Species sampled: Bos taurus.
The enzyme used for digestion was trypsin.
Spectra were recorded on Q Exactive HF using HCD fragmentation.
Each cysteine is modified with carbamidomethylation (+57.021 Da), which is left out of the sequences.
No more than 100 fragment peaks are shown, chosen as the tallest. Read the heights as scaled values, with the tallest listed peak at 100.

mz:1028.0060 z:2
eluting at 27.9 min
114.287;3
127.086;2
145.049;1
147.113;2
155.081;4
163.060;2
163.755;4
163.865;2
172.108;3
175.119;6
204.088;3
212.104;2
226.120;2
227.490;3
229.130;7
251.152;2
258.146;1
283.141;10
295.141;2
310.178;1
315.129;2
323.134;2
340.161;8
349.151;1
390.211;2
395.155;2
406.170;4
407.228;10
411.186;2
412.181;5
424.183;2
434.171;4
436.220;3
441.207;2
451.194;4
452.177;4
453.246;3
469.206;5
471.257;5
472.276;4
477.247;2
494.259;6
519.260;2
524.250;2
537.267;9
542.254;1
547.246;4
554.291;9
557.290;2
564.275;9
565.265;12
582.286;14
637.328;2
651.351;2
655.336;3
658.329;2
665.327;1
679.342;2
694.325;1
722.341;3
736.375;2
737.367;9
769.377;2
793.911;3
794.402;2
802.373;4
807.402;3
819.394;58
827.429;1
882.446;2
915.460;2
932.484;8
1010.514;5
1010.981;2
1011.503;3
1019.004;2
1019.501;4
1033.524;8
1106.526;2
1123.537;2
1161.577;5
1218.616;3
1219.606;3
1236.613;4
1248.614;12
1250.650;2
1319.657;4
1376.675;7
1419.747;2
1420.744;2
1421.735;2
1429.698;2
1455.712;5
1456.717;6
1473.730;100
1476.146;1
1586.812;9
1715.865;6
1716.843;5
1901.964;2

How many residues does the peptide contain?
Its length is 21 residues.

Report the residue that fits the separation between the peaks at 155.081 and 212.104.
The spacing of 57.023 matches glycine (G), whose residue mass is 57.021.

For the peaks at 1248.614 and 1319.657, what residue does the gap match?
The spacing of 71.043 matches alanine (A), whose residue mass is 71.037.

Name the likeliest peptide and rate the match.
* GPGQELPGASQTLPGTSSSQR (confidence 0.99)

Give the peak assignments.
127.086 a2
155.081 b2
175.119 y1
212.104 b3
226.120 internal PGA
283.141 internal PGQ
315.129 internal GQE
323.134 b4-NH3
340.161 b4
390.211 y3
412.181 internal PGQE
441.207 a5
451.194 b5-H2O
452.177 b5-NH3
469.206 b5
477.247 y4
542.254 internal PGASQT
547.246 y5-NH3
554.291 a6
564.275 y5
565.265 b6-NH3
582.286 b6
651.351 a7
665.327 y6
679.342 b7
722.341 y7
737.367 y15^2+
793.911 y16^2+
802.373 y8-NH3
807.402 b9
819.394 y8
915.460 y9-NH3
932.484 y9
1019.004 precursor-H2O^2+
1019.501 precursor-NH3^2+
1033.524 y10
1106.526 b12-NH3
1123.537 b12
1161.577 y11
1218.616 b13-H2O
1219.606 b13-NH3
1236.613 b13
1248.614 y12
1319.657 y13
1376.675 y14
1455.712 y15-H2O
1456.717 y15-NH3
1473.730 y15
1586.812 y16
1715.865 y17